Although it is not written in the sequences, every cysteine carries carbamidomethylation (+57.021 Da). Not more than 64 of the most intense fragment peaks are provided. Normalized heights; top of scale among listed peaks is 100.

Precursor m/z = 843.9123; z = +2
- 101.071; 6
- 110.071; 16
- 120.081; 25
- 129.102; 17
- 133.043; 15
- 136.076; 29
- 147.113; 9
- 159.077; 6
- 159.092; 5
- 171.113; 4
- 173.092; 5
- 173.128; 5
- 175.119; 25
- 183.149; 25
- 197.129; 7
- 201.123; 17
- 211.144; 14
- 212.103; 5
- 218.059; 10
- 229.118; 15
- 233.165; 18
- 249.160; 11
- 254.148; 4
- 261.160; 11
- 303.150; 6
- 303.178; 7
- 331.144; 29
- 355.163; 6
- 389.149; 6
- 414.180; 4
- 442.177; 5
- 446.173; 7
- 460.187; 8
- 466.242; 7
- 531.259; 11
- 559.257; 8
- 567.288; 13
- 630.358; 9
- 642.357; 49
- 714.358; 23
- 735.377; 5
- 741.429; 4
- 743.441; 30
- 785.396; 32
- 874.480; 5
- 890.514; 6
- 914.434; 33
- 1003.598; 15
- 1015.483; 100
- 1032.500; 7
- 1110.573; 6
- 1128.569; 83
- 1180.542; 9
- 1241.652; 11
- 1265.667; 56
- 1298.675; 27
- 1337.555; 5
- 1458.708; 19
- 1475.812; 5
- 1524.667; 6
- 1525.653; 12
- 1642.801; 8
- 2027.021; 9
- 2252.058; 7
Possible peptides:
1) VECGLLTEAFTYQR, confident, 99%
Molecular formula: C74H115N19O24S; Monoisotopic mass: 1685.8083 Da; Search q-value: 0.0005; Neutral mass: 1685.810 Da; Order taken from the database: V1-E2
Identified fragments: imm. Q (101.071); imm. F (120.081); imm. C(cam) (133.043); imm. Y (136.076); int(GL) (171.113); y1 (175.119); a2 (201.123); int(CG) (218.059); b2 (229.118); y2 (303.178); int(CGL) (331.144); b3 (389.149); b4 (446.173); int(ECGL) (460.187); y3 (466.242); a5 (531.259); b5 (559.257); y4 (567.288); y5 (714.358); y6 (785.396); y7 (914.434); y8 (1015.483); y9 (1128.569); y10 (1241.652); y11 (1298.675); y12 (1458.708)

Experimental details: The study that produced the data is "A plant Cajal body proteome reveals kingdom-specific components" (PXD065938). The sample was sourced from Nicotiana benthamiana. Sample conditions: material: leaf nuclear fractions and isolated Cajal bodies; extract: fluorescence-activated sorted nuclei and particles, crosslink reversed; method: label-free, Orbitrap Exploris 480, top20 HCD; pooled peak list. Peptides were produced with trypsin as the protease. Charge deconvolution was applied to those fragments whose charge was readable.